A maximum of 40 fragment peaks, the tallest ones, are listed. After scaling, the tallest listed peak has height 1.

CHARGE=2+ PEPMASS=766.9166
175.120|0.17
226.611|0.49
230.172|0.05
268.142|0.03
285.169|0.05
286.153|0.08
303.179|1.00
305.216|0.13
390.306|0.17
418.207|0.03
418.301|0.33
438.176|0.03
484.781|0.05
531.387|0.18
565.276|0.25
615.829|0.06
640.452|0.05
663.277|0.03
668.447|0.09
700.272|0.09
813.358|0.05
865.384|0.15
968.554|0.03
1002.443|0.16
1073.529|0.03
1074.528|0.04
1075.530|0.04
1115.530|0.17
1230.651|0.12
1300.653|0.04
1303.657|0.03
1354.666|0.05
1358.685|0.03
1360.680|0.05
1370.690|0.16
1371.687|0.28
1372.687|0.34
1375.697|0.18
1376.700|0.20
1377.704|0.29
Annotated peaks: 175.120 y1, 303.179 y2, 418.207 y3, 565.276 y4, 865.384 y7, 1002.443 y8, 1115.530 y9, 418.301 b1, 531.387 b2, 668.447 b3, 968.554 b6, 484.781 b6++, 1230.651 b8, 615.829 b8++, 285.169 y2-H2O, 286.153 y2-NH3, 663.277 y5-NH3, 390.306 a1, 640.452 a3, 438.176 int(HGQD), 305.216 whole tag
Assignment: [+304.2071]-IIHGQDFDQR (99%)
Modified residues: a TMTpro tag on the N-terminus
Chemical formula: C61[13C]7H106N18[15N]2O20
Share of listed intensity explained: 57%
Backbone bonds with an ion: 7 of 9
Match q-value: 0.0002
Source protein: Guanine nucleotide-binding protein subunit alpha-13 (Gna13, P27601)
Organism: Mus musculus
Neutral mass: 1531.819 Da

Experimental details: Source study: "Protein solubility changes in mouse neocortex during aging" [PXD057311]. The biological material was derived from Mus musculus. Proteins were digested with trypsin. Acquisition details: instrument Orbitrap Exploris 480, fragmentation HCD.